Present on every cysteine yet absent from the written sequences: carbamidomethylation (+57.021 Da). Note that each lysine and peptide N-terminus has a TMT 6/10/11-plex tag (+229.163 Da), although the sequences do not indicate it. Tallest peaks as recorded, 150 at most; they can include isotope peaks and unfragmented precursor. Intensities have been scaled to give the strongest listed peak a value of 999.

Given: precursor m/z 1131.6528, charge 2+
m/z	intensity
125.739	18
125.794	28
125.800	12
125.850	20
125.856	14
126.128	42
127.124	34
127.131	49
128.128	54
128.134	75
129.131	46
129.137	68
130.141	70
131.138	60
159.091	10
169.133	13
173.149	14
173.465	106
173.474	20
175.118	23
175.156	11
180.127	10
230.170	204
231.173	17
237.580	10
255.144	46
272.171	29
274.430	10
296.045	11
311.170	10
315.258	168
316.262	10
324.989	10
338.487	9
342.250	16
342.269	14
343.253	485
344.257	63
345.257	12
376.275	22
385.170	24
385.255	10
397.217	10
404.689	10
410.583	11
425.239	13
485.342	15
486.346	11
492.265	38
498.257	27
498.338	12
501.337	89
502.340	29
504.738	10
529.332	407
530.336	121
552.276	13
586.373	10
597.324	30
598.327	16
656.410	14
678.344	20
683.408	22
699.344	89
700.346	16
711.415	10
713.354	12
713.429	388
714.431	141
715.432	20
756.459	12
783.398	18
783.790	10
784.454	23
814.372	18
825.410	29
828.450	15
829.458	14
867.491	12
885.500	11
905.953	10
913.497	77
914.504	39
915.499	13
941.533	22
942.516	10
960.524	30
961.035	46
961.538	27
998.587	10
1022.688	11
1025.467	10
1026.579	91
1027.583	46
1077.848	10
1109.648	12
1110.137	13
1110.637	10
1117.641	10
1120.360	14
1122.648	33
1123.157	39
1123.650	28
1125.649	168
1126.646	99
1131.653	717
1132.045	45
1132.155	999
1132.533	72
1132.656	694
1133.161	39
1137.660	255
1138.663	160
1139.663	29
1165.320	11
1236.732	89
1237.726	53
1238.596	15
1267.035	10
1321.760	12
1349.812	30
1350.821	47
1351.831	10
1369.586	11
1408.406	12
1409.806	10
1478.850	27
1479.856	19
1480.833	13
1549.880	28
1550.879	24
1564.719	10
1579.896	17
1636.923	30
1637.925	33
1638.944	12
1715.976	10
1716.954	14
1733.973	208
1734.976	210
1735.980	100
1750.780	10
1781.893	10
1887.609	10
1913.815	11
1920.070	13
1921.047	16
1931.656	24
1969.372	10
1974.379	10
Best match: LWPGTEIVPVLDGASILPR
How sure: 99%
Alternative assignments: none close
Modifications: only the fixed ones
Chemical formula: C103[13C]4H173N24[15N]O28
Precursor error: -3.4 ppm
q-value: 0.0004
Protein: NONE-like protein (CTHT_0008190, G0RZZ7)
Position in protein: 267-285
Precursor neutral mass: 2261.291 Da
Explained peaks: 126.128 (tag reporter) | 127.124 (tag reporter) | 127.131 (tag reporter) | 128.128 (tag reporter) | 128.134 (tag reporter) | 129.131 (tag reporter) | 129.137 (tag reporter) | 130.141 (tag reporter) | 131.138 (tag reporter) | 159.091 (W immonium) | 175.118 (y1) | 230.170 (cleaved tag) | 231.173 (cleaved tag 13C) | 255.144 (y2-NH3) | 272.171 (y2) | 315.258 (a1) | 316.262 (a1 13C) | 343.253 (b1) | 344.257 (b1 13C) | 345.257 (b1 13C2) | 385.170 (PGTE internal) | 385.255 (y3) | 425.239 (PVLD internal) | 498.257 (PGTEI internal) | 498.338 (y4) | 501.337 (a2) | 502.340 (a2 13C) | 529.332 (b2) | 530.336 (b2 13C) | 597.324 (PGTEIV internal) | 598.327 (PGTEIV internal 13C) | 656.410 (y6) | 683.408 (b4) | 713.429 (y7) | 714.431 (y7 13C) | 715.432 (y7 13C2) | 756.459 (a5) | 784.454 (b5) | 828.450 (y8) | 829.458 (y8 13C) | 867.491 (y17^2) | 885.500 (a6) | 913.497 (b6) | 914.504 (b6 13C) | 941.533 (y9) | 960.524 (y18^2) | 998.587 (a7) | 1026.579 (b7) | 1027.583 (b7 13C) | 1122.648 (parent-H2O^2) | 1123.157 (parent-H2O^2 13C) | 1123.650 (parent-H2O^2 13C2) | 1125.649 (b8) | 1126.646 (b8 13C) | 1131.653 (parent^2) | 1132.155 (parent^2 13C) | 1132.656 (parent^2 13C2) | 1133.161 (parent^2 13C3) | 1137.660 (y11) | 1138.663 (y11 13C) | 1139.663 (y11 13C2) | 1236.732 (y12) | 1237.726 (y12 13C) | 1321.760 (b10) | 1349.812 (y13) | 1350.821 (y13 13C) | 1351.831 (y13 13C2) | 1478.850 (y14) | 1479.856 (y14 13C) | 1549.880 (b12) | 1550.879 (b12 13C) | 1579.896 (y15) | 1636.923 (y16) | 1637.925 (y16 13C) | 1715.976 (y17-H2O) | 1716.954 (y17-NH3) | 1733.973 (y17) | 1734.976 (y17 13C) | 1735.980 (y17 13C2) | 1920.070 (y18)

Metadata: Sample source (organism): Thermochaetoides thermophila. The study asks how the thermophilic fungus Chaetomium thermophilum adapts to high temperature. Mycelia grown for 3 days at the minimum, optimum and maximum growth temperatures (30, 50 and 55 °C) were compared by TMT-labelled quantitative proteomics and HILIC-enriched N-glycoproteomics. Conditions of this sample: strain: CGMCC 3.17990; material: mycelium; medium: CCM medium; time: 3 days growth; temperature: 30, 50 and 55 °C mixed in one TMT set; fraction: 2. Proteins were subjected to digestion with trypsin. Recorded with HCD fragmentation (instrument: Q Exactive Plus).